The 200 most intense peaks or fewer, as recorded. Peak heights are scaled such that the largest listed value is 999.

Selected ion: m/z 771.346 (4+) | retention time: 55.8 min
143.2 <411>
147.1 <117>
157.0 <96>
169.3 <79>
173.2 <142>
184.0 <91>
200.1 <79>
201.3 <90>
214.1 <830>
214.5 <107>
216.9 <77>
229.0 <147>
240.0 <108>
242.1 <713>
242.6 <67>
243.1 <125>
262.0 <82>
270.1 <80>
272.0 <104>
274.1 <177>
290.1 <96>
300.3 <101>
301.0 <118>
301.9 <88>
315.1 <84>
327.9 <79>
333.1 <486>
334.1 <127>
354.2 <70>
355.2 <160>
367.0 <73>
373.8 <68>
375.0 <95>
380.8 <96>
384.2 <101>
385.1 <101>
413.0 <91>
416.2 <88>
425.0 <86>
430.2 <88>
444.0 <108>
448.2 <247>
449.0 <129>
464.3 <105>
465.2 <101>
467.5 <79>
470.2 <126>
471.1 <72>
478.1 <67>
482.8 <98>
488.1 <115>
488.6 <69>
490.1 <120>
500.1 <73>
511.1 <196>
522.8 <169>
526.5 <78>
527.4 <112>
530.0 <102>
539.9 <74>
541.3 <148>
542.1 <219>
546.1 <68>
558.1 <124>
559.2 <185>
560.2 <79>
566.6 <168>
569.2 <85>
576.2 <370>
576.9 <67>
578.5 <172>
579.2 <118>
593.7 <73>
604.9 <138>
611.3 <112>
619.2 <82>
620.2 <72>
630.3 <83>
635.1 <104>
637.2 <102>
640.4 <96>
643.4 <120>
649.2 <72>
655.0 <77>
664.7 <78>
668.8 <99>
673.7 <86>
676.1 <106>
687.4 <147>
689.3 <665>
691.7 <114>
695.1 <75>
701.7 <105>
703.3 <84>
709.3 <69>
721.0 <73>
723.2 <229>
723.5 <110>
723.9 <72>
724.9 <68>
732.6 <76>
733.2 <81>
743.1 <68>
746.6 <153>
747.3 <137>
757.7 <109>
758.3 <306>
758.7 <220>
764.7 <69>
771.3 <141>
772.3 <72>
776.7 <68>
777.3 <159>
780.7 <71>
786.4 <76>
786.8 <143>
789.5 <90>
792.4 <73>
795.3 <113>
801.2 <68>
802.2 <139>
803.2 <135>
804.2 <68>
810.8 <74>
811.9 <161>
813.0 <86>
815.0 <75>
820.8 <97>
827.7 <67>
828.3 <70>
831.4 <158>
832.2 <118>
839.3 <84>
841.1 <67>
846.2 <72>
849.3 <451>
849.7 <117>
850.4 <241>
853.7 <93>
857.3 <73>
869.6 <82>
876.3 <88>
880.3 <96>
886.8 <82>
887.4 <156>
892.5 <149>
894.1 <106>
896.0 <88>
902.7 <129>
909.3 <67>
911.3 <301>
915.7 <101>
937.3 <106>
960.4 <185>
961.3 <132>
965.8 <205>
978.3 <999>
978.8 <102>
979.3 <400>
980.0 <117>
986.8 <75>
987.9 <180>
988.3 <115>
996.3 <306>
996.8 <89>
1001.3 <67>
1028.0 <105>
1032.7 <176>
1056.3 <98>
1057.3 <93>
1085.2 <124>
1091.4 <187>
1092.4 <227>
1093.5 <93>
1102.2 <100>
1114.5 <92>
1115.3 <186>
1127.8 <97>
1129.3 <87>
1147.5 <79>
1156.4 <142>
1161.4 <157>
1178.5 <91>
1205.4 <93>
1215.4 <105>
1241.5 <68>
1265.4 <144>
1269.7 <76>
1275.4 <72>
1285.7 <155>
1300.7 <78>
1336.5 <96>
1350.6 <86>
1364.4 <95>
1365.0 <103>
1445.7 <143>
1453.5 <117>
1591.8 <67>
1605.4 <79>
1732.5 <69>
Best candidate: (cam)-LALDVAHIHEEC(cam)C(cam)QGNSLEC(cam)LQDGEK (confidence 70%)
Measured neutral mass: 3081.355 Da
Ion assignments:
143.2 → a1+
147.1 → y1+
214.1 → a2+
242.1 → b2+
315.1 → y3-H2O+
333.1 → y3+
355.2 → b3+
448.2 → y4+
470.2 → b4+
541.3 → a5+
559.2 → y5-NH3+
560.2 → y5-NH3+ 13C
569.2 → b5+
576.2 → y5+
640.4 → b6+
643.4 → b11++
689.3 → y6+
723.5 → b12++
777.3 → b7+
849.3 → y7+
896.0 → b15++
960.4 → y8-H2O+
978.3 → y8+
996.3 → b17++
1091.4 → y9+
1161.4 → y10-NH3+
1178.5 → y10+
1445.7 → b12+

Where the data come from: The protease used was trypsin. Fragmentation mode: HCD. Fragment masses are of low resolution, good to about 0.5 m/z.